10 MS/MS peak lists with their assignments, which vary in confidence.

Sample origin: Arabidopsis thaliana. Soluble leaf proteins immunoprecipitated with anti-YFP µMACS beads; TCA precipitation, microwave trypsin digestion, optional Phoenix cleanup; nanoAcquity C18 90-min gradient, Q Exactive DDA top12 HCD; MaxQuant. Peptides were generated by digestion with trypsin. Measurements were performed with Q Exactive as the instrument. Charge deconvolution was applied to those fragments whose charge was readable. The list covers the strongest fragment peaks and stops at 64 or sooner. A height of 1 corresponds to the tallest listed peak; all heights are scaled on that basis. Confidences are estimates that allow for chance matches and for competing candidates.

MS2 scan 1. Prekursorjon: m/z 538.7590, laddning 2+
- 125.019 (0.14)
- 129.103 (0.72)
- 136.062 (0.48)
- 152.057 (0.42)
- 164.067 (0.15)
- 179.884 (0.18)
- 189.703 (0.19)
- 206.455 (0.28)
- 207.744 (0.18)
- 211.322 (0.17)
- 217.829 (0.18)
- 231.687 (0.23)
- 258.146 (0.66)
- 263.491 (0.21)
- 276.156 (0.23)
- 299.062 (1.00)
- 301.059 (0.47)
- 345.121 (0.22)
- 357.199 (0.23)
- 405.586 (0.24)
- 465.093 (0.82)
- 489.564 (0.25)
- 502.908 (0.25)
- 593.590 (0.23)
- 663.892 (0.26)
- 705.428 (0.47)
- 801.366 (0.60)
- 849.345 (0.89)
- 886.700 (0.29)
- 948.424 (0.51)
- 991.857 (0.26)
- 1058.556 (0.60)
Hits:
  KVDEDVDEK (90%)
Matched intensity: 30% | Bonds covered: 3 of 8 | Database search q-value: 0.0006
Explained peaks:
129.10 → y1-H2O
258.15 → y2-H2O
276.16 → y2
801.37 → b7
849.35 → y7
948.42 → y8

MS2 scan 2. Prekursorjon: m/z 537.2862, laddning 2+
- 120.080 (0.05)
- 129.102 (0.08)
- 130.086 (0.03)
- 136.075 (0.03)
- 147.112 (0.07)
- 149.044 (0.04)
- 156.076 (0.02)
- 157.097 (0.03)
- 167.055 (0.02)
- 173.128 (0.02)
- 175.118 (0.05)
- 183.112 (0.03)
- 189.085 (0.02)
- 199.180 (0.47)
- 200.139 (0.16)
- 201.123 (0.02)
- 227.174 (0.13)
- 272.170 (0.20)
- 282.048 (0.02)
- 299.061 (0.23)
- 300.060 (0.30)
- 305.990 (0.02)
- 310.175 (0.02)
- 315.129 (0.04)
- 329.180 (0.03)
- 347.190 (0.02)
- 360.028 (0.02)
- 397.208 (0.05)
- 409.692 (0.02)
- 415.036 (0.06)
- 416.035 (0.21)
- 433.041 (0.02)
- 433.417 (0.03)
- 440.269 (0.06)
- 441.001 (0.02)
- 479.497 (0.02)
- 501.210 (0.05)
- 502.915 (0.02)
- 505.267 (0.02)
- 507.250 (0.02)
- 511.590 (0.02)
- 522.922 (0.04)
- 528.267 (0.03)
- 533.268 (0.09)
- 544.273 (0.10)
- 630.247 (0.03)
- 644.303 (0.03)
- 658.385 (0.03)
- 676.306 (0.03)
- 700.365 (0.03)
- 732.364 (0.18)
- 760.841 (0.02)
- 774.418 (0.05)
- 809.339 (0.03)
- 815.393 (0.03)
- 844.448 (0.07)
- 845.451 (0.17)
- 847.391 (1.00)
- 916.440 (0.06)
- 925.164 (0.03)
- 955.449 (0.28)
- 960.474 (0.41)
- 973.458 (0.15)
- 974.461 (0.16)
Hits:
  ILDAQWEAK (99%)
Matched intensity: 48% | Bonds covered: 6 of 8 | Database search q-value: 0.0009
Explained peaks:
129.10 → y1-H2O
130.09 → y1-NH3
147.11 → y1
199.18 → a2
200.14 → y2-H2O
201.12 → y2-NH3
227.17 → b2
315.13 → internal-DAQ
329.18 → y3-H2O
347.19 → y3
501.21 → internal-DAQW
533.27 → y4
644.30 → y5-NH3
732.36 → y6
847.39 → y7
960.47 → y8

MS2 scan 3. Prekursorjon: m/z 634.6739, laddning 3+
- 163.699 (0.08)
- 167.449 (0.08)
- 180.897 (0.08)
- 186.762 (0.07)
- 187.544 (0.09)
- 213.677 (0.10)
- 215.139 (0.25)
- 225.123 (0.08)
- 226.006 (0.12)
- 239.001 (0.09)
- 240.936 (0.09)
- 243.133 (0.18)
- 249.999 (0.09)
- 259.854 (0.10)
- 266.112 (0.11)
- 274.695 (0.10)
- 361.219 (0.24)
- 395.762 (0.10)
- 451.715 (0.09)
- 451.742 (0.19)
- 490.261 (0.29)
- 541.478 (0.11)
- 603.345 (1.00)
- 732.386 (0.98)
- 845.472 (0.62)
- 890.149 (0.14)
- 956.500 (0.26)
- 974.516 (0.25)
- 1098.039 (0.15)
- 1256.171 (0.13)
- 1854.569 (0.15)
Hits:
  ELEATVATLELELESVR (90%)
Matched intensity: 65% | Bonds covered: 7 of 16 | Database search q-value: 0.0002
Explained peaks:
215.14 → a2
225.12 → b2-H2O
243.13 → b2
361.22 → y3
490.26 → y4
603.35 → y5
732.39 → y6
845.47 → y7
956.50 → y8-H2O
974.52 → y8

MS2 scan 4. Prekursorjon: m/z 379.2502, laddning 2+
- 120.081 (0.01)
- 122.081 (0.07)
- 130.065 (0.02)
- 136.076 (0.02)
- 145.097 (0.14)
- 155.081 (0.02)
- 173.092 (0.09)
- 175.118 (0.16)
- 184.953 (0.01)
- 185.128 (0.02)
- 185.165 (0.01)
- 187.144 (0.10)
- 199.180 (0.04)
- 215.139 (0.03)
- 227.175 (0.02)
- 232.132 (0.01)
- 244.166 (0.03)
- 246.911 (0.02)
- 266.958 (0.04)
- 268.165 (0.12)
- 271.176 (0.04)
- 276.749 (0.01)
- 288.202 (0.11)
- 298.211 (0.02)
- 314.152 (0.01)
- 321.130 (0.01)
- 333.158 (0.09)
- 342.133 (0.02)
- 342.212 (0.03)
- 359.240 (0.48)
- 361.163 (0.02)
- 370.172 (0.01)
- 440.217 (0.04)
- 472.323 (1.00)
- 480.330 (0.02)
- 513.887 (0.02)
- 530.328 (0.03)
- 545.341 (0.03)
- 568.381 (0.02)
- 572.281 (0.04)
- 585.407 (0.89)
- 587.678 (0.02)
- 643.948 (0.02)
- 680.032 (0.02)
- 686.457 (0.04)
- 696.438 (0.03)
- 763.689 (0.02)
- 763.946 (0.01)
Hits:
  ATLLALR (98%)
Matched intensity: 82% | Bonds covered: 6 of 6 | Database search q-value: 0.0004
Explained peaks:
145.10 → a2
155.08 → b2-H2O
173.09 → b2
175.12 → y1
185.13 → internal-LA
187.14 → internal-TL-CO
199.18 → internal-LL-CO
215.14 → internal-TL
227.18 → internal-LL
268.17 → b3-H2O
271.18 → y2-NH3
288.20 → y2
298.21 → internal-LLA
342.21 → y3-NH3
359.24 → y3
472.32 → y4
568.38 → y5-NH3
585.41 → y5
686.46 → y6

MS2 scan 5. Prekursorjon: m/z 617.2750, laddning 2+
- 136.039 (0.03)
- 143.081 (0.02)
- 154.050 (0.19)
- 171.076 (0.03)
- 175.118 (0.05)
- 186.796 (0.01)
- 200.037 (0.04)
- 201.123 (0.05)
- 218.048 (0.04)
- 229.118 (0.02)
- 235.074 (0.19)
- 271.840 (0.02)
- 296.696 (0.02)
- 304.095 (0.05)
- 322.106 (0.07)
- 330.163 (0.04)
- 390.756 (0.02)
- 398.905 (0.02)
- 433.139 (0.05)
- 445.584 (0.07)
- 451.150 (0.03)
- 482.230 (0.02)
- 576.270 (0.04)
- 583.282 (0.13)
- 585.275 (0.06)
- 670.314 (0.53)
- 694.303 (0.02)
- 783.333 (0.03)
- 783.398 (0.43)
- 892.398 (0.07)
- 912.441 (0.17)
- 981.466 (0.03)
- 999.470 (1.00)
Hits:
  SM[+15.9949]SELSTGYSR (99%)
Matched intensity: 82% | Bonds covered: 7 of 10 | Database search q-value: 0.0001
Explained peaks:
171.08 → b2-CH4SO
175.12 → y1
201.12 → internal-LS
235.07 → b2
304.10 → b3-H2O
322.11 → b3
330.16 → internal-SEL
433.14 → b4-H2O
451.15 → b4
482.23 → y4
583.28 → y5
585.28 → p-CH4SO 2+
670.31 → y6
783.40 → y7
912.44 → y8
981.47 → y9-H2O
999.47 → y9

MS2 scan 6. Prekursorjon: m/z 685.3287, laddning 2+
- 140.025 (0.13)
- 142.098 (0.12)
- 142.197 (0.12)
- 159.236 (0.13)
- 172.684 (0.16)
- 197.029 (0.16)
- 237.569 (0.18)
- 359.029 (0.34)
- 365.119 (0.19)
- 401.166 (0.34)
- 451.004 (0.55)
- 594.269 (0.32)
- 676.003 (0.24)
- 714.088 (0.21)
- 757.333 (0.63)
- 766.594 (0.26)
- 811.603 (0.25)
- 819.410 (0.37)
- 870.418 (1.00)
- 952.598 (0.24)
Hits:
  AAEEVIYGSDTSK (90%)
Matched intensity: 38% | Bonds covered: 4 of 12 | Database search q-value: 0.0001
Explained peaks:
401.17 → b4
594.27 → y6
757.33 → y7
870.42 → y8

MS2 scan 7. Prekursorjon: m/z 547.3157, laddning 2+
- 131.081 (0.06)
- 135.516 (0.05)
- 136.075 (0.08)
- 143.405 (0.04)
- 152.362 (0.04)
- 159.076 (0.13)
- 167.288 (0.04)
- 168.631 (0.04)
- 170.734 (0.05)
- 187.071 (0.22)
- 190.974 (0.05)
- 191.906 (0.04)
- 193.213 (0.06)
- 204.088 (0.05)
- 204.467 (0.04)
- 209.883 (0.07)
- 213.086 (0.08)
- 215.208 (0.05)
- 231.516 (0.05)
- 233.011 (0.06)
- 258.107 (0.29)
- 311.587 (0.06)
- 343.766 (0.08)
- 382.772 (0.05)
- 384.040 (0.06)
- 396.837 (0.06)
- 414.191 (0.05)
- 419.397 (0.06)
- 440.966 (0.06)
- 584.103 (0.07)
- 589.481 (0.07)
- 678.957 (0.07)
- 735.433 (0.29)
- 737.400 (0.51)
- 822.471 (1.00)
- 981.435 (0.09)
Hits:
  SAISSFAAVIK (90%)
Matched intensity: 35% | Bonds covered: 3 of 10 | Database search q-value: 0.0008
Explained peaks:
131.08 → a2
159.08 → b2
735.43 → y7
822.47 → y8

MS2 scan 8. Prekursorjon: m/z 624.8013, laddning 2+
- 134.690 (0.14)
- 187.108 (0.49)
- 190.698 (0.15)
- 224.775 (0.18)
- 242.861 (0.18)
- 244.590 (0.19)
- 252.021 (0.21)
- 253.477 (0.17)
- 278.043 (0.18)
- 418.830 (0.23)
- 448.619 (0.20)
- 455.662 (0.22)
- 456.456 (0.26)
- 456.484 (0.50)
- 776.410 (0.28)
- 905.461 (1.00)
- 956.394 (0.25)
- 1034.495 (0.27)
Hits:
  DVEEEDVGTKK (90%)
Matched intensity: 45% | Bonds covered: 3 of 10 | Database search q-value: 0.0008
Explained peaks:
187.11 → a2
776.41 → y7
905.46 → y8
956.39 → b9-H2O
1034.50 → y9

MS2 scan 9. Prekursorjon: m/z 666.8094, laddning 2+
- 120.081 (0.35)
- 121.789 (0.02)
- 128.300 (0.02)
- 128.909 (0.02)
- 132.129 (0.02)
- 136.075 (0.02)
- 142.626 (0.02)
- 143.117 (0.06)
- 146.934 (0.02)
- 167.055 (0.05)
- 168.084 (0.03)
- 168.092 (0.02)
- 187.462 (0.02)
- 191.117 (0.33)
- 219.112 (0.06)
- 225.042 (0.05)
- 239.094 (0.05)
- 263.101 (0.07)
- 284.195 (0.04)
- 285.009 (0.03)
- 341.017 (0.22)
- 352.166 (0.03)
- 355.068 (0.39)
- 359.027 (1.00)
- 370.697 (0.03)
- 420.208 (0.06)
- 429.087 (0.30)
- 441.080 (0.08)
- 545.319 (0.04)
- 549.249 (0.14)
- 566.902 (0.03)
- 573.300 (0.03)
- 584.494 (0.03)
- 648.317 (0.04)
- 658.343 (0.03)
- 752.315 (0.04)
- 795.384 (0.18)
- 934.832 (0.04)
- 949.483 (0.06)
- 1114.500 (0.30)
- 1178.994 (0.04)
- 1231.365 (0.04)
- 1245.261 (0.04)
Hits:
  AFDGFFVEGESK (90%)
Matched intensity: 33% | Bonds covered: 5 of 11 | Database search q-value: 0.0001
Explained peaks:
120.08 → imm F
191.12 → a2
219.11 → b2
352.17 → internal-GFF
420.21 → y4
549.25 → y5
648.32 → y6
795.38 → y7
1114.50 → y10

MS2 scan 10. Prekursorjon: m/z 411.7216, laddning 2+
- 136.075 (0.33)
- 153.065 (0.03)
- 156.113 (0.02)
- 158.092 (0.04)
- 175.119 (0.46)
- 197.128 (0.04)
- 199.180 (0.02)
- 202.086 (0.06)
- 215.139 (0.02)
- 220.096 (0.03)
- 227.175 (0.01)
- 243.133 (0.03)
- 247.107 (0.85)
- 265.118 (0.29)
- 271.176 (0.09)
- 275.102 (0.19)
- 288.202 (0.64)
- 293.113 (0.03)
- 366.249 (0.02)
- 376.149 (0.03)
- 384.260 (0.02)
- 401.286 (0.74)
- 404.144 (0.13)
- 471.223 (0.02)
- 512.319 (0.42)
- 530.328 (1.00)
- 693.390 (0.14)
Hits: unknown